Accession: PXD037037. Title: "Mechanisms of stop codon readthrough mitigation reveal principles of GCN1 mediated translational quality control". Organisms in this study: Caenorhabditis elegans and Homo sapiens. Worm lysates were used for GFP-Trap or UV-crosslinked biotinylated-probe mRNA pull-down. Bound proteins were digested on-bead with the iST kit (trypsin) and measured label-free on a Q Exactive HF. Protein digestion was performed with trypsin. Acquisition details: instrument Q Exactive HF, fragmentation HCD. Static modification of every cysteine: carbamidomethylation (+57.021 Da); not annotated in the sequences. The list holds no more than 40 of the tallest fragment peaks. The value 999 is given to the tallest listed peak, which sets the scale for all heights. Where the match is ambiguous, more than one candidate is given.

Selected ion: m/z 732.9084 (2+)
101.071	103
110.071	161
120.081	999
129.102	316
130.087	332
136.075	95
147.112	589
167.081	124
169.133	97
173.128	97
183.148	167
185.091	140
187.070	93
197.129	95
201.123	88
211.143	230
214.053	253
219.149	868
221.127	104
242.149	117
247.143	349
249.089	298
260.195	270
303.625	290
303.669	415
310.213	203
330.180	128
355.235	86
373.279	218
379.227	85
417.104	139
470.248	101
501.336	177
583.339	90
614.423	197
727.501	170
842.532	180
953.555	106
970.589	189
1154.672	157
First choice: VFTM[Oxidation]QDLLQLIK
Confidence: 99%
Runners-up: none close
PTMs: oxidation on M4; Theoretical neutral mass: 1463.8058 Da; Intensity explained: 66%; Protein's organism: Homo sapiens; Precursor neutral mass: 1463.802 Da
Ion assignments: 101.07 (imm(Q)); 120.08 (imm(F)); 129.10 (y1-H2O); 130.09 (y1-NH3); 147.11 (y1); 219.15 (a2); 242.15 (int(LQ)); 247.14 (b2); 249.09 (int(TM[Oxidation])); 260.20 (y2); 330.18 (b3-H2O); 355.24 (int(LLQ)); 373.28 (y3); 501.34 (y4); 614.42 (y5); 727.50 (y6); 842.53 (y7); 953.56 (y8-NH3); 970.59 (y8); 1154.67 (y10-CH4SO)